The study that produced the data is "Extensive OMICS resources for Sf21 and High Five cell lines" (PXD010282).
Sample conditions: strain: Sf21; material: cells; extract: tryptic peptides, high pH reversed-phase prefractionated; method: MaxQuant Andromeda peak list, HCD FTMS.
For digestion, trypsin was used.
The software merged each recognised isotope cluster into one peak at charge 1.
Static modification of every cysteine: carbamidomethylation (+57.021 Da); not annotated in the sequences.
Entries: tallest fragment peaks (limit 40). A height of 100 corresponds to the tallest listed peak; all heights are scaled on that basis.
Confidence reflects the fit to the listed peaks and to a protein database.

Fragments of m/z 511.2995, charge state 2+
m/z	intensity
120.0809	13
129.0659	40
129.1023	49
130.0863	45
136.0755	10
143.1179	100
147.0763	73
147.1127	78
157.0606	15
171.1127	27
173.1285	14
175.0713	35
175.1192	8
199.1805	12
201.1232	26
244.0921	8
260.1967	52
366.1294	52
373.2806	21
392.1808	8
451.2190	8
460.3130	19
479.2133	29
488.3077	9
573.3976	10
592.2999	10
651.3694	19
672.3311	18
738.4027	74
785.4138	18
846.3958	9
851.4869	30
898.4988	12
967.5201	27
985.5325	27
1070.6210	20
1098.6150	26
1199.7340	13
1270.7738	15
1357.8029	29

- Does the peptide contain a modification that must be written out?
  Nope.

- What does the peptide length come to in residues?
  Peptide length = 9 residues.

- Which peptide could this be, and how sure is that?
  GLISYDLLK
Reliability: 99%
Runners-up: none

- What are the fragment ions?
  143.1179: a(2); 147.1127: y(1); 738.4027: y(6); 260.1967: y(2); 366.1294: int. SYD; 129.1023: y(1)-H2O; 130.0863: y(1)-NH3; 851.4869: y(7); 479.2133: int. ISYD; 171.1127: b(2); 201.1232: int. IS; 373.2806: y(3); 651.3694: y(5); 173.1285: int. IS-CO; 136.0755: immonium Y; 488.3077: y(4); 392.1808: int. YDL